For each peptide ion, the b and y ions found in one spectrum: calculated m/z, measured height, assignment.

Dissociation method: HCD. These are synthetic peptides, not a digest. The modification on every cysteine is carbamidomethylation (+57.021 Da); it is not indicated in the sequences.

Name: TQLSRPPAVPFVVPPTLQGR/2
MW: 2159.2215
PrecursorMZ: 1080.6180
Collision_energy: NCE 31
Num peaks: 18
175.1190 276 y1
230.1135 265 b2
343.1976 113 b3
360.1990 84 y3
586.3307 999 b5
597.8351 82 b11++
768.4363 511 y7
787.9563 421 y15++
851.4734 77 b8
867.5047 105 y8
909.5229 78 y17++
950.5418 173 b9
966.5731 68 y9
1113.6415 72 y10
1210.6942 480 y11
1309.7627 121 y12
1392.7998 592 b13
1574.9053 712 y15

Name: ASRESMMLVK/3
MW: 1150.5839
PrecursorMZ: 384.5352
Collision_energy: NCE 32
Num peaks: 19
147.1128 999 y1
158.0924 30 b3++
159.0764 44 b2
180.1363 13 y3++
245.6565 16 y4++
246.1812 668 y2
266.1297 31 b5++
311.1768 20 y5++
315.1775 110 b3
359.2653 370 y3
444.2201 116 b4
490.3058 413 y4
497.2646 32 y8++
531.2521 573 b5
540.7806 194 y9++
621.3463 45 y5
662.2927 398 b6
708.3783 13 y6
793.3331 90 b7

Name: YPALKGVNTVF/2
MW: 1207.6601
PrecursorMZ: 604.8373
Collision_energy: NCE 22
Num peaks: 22
166.0863 198 y1
261.1234 89 b2
265.1547 112 y2
332.1605 42 b3
366.2024 15 y3
422.2398 18 b8++
445.2445 80 b4
472.7636 319 b9++
474.7793 8 y9++
480.2453 16 y4
522.2979 999 b10++
523.3057 207 y10++
573.3395 60 b5
636.3351 9 y6
729.4294 75 b7
764.4301 62 y7
843.4723 59 b8
877.5142 38 y8
944.5200 339 b9
948.5513 142 y9
1043.5884 200 b10
1045.6040 35 y10

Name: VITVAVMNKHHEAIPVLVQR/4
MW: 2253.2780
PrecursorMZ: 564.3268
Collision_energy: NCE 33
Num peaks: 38
175.1190 162 y1
201.6266 29 y3++
213.1598 344 b2
258.1686 29 y4++
303.1775 249 y2
314.2074 108 b3
356.2292 371 y6++
402.2459 622 y3
413.2758 30 b4
484.3130 41 b5
515.3300 999 y4
557.9752 9 y14+++
581.3406 42 y10++
583.3813 13 b6
590.9980 13 y15+++
614.3984 202 y5
614.6771 60 y16+++
647.6999 29 y17+++
649.8701 35 y11++
680.3637 64 b12++
681.3824 116 y18+++
711.4512 680 y6
715.8823 242 b13++
719.0771 20 y19+++
770.9390 44 y13++
772.4243 440 b14++
820.9507 30 b15++
824.5353 41 y7
836.4592 83 y14++
870.4849 88 b16++
885.9934 64 y15++
895.5724 56 y8
921.5120 230 y16++
927.0269 18 b17++
971.0462 15 y17++
1024.6150 42 y9
1161.6738 31 y10
1298.7328 16 y11

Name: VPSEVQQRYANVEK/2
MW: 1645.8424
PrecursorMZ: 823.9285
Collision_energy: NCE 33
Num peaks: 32
147.1128 183 y1
197.1284 106 b2
276.1554 179 y2
284.1605 61 b3
375.2238 75 y3
413.2031 229 b4
489.2667 81 y4
512.2715 56 b5
560.3038 54 y5
579.7988 34 b10++
617.8306 54 y10++
636.8202 374 b11++
640.3301 39 b6
682.3519 42 y11++
686.3544 73 b12++
723.3672 54 y6
725.8679 104 y12++
750.8757 108 b13++
774.3943 999 y13++
879.4683 85 y7
924.4897 49 b8
1007.5269 115 y8
1087.5531 19 b9
1135.5854 209 y9
1158.5902 69 b10
1234.6538 133 y10
1272.6332 185 b11
1363.6964 63 y11
1371.7015 114 b12
1450.7285 241 y12
1500.7441 104 b13
1547.7812 39 y13

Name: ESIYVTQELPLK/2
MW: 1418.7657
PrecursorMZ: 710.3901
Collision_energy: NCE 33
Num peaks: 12
147.1128 644 y1
217.0819 360 b2
260.1969 180 y2
330.1660 244 b3
357.2496 999 y3
470.3337 248 y4
493.2293 100 b4
599.3763 97 y5
727.4349 119 y6
828.4825 645 y7
927.5510 423 y8
1090.6143 346 y9

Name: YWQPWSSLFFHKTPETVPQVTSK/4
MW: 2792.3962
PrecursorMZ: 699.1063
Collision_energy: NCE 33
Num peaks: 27
147.1128 117 y1
234.1448 88 y2
330.1898 330 y6++
335.1925 122 y3
350.1499 614 b2
434.2609 116 y4
478.2085 148 b3
543.2955 140 y10++
562.3195 54 y5
593.8193 46 y11++
657.8668 42 y12++
659.3723 999 y6
678.3616 40 y18+++
726.3963 78 y13++
740.3880 46 y19+++
772.7390 193 y20+++
799.9305 44 y14++
815.4252 30 y21+++
820.4109 45 b20+++
859.4883 84 y8
873.4647 74 y15++
973.5227 55 y17++
988.5309 44 y9
1017.0388 157 y18++
1085.5837 238 y10
1110.0784 66 y19++
1186.6313 130 y11

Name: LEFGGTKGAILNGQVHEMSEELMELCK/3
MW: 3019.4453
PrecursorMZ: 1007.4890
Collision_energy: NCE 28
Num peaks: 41
147.1128 314 y1
243.1339 606 b2
307.1435 999 y2
390.2024 115 b3
420.2275 477 y3
549.2701 323 y4
629.8431 112 b13++
680.3106 243 y5
693.8724 89 b14++
743.4066 96 b15++
768.3306 767 y12++
793.3947 232 y6
811.9361 477 b16++
861.4465 155 b9
876.4574 453 b17++
910.4048 154 y15++
922.4373 238 y7
941.9777 230 b18++
967.4263 136 y16++
974.5306 230 b10
985.4937 255 b19++
1023.9683 186 y17++
1050.0149 118 b20++
1051.4799 107 y8
1080.5104 175 y18++
1087.6146 102 b11
1114.5363 440 b21++
1116.0289 216 y19++
1138.5118 338 y9
1144.5397 386 y20++
1171.0782 390 b22++
1201.6576 139 b12
1208.5870 290 y21++
1236.5985 151 b23++
1258.6790 170 b13
1269.5524 575 y10
1301.1199 329 b24++
1316.1324 173 y24++
1398.5950 438 y11
1485.8060 243 b15
1535.6538 338 y12

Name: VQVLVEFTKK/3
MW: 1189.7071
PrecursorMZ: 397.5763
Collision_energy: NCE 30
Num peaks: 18
147.1128 201 y1
228.1343 886 b2
262.1656 122 y4++
275.2078 183 y2
326.6869 40 y5++
327.2027 483 b3
376.2211 146 y6++
376.2554 210 y3
432.7631 401 y7++
440.2867 267 b4
482.2973 424 y8++
523.3239 611 y4
539.3552 71 b5
546.3266 121 y9++
652.3665 946 y5
751.4349 999 y6
864.5189 467 y7
963.5873 15 y8

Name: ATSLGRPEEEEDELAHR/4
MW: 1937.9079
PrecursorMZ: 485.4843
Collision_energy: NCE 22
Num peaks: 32
156.5926 1 y2++
173.0921 117 b2
175.1190 8 y1
192.1111 4 y3++
248.6532 10 y4++
260.1241 4 b3
312.1779 14 y2
313.1745 12 y5++
370.6879 9 y6++
373.2082 3 b4
383.2150 42 y3
435.2092 7 y7++
451.8687 4 y11+++
471.2380 1 b9++
496.2990 20 y4
499.7305 7 y8++
503.9025 3 y12+++
522.9096 212 y13+++
560.6043 134 y14+++
564.2518 5 y9++
589.6150 999 y15+++
623.2975 92 y16+++
625.3416 8 y5
657.7941 3 b12++
677.2995 9 y11++
722.3154 3 b13++
740.3686 12 y6
783.8608 28 y13++
840.4028 3 y14++
869.4112 4 y7
883.9188 2 y15++
998.4537 1 y8